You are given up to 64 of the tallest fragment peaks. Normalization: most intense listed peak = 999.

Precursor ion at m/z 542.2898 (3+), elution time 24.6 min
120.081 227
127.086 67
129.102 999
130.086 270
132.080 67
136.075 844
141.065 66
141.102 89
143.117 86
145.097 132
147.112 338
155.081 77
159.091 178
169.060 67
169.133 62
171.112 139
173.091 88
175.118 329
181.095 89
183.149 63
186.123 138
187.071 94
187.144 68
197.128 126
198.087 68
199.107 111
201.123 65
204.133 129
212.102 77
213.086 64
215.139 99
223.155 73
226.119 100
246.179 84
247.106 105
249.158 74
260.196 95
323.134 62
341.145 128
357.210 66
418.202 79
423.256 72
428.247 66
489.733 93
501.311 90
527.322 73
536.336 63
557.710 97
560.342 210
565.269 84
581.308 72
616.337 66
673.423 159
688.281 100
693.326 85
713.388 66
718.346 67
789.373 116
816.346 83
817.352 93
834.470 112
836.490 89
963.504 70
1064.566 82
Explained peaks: y1 at 147.112 | y2 at 246.179 | y5 at 560.342 | y6 at 673.423 | y7 at 836.490 | b6 at 718.346 | b7 at 789.373 | y1-H2O at 129.102 | y1-NH3 at 130.086 | y3-H2O at 357.210 | internal LGKE at 428.247 | imm Y at 136.075
Call: M(+15.99)KEIAEAYLGKEVK
P(correct): 0.90
Could also be: none
Formula: C72H121N17O23S
Calculated monoisotopic mass: 1623.8542 Da
Explained intensity: 40%
Backbone bonds with an ion: 6 of 13
Protein: Protein heat shock protein Hsp70 (HSP70A, B7FQ84)
Position in protein: 129-142
Species: Phaeodactylum tricornutum
Neutral mass: 1623.848 Da
Stretches of unproven order: M1-E6, G10-E12
Likely co-fragmented peptide: RAEDTDQIQFGGER/3 at m/z 541.26, with y1 at 175.118 | y4 at 418.202 | y5 at 565.269 | y6 at 693.326 | b7 at 816.346

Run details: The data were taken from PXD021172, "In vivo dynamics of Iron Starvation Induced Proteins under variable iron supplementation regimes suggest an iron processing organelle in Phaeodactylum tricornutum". The origin of the sample is Phaeodactylum tricornutum. Sample conditions: material: cells. Digestion was done with trypsin. Which instrument? Q Exactive Plus.